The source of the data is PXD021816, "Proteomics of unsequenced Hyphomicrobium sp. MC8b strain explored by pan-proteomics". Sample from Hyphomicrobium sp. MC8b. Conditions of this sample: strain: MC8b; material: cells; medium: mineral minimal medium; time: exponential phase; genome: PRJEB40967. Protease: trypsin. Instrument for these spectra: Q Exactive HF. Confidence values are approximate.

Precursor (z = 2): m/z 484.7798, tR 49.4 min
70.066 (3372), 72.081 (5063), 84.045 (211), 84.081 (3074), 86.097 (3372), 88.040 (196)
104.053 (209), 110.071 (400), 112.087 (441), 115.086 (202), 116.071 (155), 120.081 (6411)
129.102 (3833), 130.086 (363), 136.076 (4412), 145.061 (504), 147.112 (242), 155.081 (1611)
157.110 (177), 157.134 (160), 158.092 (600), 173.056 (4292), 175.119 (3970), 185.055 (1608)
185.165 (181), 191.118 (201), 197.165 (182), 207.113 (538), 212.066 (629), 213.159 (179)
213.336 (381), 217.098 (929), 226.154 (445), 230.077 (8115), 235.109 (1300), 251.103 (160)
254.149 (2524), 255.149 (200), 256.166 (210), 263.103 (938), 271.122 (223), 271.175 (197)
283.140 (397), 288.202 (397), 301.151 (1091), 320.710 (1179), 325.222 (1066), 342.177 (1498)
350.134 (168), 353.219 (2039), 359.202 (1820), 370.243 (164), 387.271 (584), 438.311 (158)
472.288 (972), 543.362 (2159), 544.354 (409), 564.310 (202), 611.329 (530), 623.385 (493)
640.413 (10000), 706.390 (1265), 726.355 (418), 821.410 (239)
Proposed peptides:
1. DGGVPGVVIR	99%
Mods: none
Calculated monoisotopic mass: 967.5451 Da
Matched intensity: 59%
Cleavages seen: 7 of 9
From protein: UDP-N-acetylenolpyruvoylglucosamine reductase (murB, A0A1I7MU03)
Fragment assignments: 175.119 (y1 +R) | 288.202 (y2 +I) | 387.271 (y3 +V) | 543.362 (y5 +GV) | 640.413 (y6 +P) | 320.710 (y6^2) | 370.243 (y7^2 +V) | 173.056 (b2 +DG) | 230.077 (b3 +G) | 157.110 (y1-18) | 158.092 (y1-17) | 271.175 (y2-17) | 623.385 (y6-17) | 212.066 (b3-18) | 88.040 (a1) | 145.061 (a2) | 155.081 (internal-PG) | 185.165 (internal-VI-28) | 213.159 (internal-VI) | 254.149 (internal-GVP) | 256.166 (internal-GVV) | 353.219 (internal-VPGV) | 70.066 (imm P) | 72.081 (imm V) | 86.097 (imm L/I) | 112.087 (imm R-17)